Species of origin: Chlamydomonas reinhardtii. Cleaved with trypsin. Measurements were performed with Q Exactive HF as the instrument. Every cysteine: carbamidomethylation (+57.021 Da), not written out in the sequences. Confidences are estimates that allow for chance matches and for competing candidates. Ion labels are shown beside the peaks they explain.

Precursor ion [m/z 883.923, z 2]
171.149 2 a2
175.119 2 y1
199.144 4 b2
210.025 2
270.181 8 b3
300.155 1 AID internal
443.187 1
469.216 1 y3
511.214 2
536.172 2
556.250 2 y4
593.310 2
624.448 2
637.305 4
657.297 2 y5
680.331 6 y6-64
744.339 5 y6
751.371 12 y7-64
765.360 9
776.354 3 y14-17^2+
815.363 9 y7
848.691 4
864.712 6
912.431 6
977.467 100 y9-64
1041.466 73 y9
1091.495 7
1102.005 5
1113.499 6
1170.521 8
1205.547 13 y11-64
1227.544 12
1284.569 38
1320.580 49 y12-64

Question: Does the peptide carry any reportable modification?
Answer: Yes, it carries oxidation on M15.

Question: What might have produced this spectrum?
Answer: VVAIDNNPEASTSFM[Oxidation]R (99%)
Probable second peptide in the scan: FSSCGGGGGSFGAGGGFGSR (2+, m/z 883.38): y7 637.305, y9 765.360, y10 912.431, y13 1113.499, y14 1170.521, y15 1227.544, y16 1284.569